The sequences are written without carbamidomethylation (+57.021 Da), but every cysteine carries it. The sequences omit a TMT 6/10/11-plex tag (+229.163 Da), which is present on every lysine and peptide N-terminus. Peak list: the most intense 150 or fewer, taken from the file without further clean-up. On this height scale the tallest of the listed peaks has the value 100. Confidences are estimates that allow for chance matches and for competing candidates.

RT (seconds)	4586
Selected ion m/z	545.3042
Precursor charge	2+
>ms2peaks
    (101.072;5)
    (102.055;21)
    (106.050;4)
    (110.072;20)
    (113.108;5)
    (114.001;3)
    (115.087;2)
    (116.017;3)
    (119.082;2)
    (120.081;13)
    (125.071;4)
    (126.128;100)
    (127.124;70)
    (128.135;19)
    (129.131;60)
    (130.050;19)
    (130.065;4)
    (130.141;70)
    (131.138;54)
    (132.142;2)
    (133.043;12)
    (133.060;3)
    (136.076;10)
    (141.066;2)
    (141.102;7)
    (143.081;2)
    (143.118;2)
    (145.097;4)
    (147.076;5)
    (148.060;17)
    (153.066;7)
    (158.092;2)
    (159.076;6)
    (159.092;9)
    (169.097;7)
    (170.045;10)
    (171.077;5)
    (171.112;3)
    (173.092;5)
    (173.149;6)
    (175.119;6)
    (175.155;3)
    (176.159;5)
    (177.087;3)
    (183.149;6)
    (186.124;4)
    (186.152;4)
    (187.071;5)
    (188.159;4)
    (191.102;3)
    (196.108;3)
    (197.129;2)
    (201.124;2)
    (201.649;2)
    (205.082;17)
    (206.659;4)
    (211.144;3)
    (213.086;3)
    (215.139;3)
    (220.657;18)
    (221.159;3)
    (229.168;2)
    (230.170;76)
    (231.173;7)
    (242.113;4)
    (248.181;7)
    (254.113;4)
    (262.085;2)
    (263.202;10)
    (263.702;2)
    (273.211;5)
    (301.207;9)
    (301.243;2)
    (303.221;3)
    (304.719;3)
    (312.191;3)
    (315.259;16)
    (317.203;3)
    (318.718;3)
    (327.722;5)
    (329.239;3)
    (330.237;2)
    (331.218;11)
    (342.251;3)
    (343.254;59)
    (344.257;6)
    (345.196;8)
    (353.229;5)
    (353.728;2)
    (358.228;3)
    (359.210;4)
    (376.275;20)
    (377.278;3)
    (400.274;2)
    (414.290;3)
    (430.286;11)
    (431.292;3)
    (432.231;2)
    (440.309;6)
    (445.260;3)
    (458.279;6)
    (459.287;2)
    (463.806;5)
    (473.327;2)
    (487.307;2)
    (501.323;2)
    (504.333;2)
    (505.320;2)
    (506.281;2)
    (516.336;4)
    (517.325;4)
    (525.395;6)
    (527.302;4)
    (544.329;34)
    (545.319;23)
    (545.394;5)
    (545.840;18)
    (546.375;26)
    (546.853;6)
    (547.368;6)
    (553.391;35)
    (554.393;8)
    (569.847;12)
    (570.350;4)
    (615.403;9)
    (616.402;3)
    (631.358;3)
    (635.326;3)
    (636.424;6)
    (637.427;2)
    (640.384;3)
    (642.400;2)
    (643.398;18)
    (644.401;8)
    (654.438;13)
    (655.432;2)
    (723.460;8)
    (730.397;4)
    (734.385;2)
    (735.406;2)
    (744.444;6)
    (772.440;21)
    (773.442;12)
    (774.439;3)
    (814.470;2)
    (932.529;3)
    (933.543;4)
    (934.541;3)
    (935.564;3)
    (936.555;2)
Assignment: TVNVELGE - leaning
Annotation:
mz,ion
102.055,imm E
126.128,reporter ion
127.124,reporter ion
128.135,reporter ion
129.131,reporter ion
130.050,y1-H2O
130.141,reporter ion
131.138,reporter ion
132.142,reporter ion 13C
148.060,y1
187.071,y2-H2O
205.082,y2
230.170,intact tag
231.173,intact tag 13C
303.221,a1
331.218,b1
430.286,b2
431.292,b2 13C
516.336,a3
527.302,b3-NH3
615.403,a4
616.402,a4 13C
643.398,b4
644.401,b4 13C
744.444,a5
772.440,b5
773.442,b5 13C
774.439,b5 13C2

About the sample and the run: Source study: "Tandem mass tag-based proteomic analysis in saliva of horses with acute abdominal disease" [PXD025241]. This sample is of Equus caballus origin. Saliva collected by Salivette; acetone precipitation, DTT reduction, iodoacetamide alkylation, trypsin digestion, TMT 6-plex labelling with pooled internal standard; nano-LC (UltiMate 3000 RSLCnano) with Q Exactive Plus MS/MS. Conditions of this sample: material: saliva; mixed conditions: acute abdominal disease and healthy horses with pooled internal standard. Digest: trypsin. The mass spectrometer used for acquisition was Q Exactive Plus.